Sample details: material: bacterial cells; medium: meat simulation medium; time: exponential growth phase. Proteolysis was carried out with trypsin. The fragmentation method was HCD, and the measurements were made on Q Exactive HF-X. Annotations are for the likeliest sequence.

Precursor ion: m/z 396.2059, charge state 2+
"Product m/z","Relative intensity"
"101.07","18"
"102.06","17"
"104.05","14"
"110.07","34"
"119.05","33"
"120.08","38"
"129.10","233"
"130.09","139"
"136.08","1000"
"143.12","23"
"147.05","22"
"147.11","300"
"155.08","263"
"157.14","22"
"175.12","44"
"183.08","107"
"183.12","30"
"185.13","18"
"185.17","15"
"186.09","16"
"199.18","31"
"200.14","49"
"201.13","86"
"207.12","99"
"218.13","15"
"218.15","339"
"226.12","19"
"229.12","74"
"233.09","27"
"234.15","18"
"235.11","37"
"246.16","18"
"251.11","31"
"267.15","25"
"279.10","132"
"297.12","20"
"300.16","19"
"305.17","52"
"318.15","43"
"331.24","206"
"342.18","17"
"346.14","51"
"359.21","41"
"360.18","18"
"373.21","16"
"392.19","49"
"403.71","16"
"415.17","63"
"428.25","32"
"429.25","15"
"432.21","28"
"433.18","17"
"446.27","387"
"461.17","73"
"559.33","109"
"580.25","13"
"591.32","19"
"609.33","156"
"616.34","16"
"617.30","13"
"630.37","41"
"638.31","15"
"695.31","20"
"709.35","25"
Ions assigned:
147.11 → y1+
331.24 → y3+
446.27 → y4+
609.33 → y5+
305.17 → y5++
183.08 → b2+
346.14 → b3+
461.17 → b4+
129.10 → y1-H2O+
130.09 → y1-NH3+
428.25 → y4-H2O+
591.32 → y5-H2O+
155.08 → a2+
318.15 → a3+
433.18 → a4+
157.14 → internal AL-CO
185.13 → internal AL
207.12 → internal AY-CO
235.11 → internal AY
251.11 → internal YD-CO
279.10 → internal YD
300.16 → internal DAL
101.07 → imm. Q
136.08 → imm. Y
Proposed sequence: [Gln->pyro-Glu]-QAYDALK - 45% / [Gln->pyro-Glu]-QAYDLAK - 45%
The order of two neighbouring residues is in doubt.
Precursor neutral mass: 790.397 Da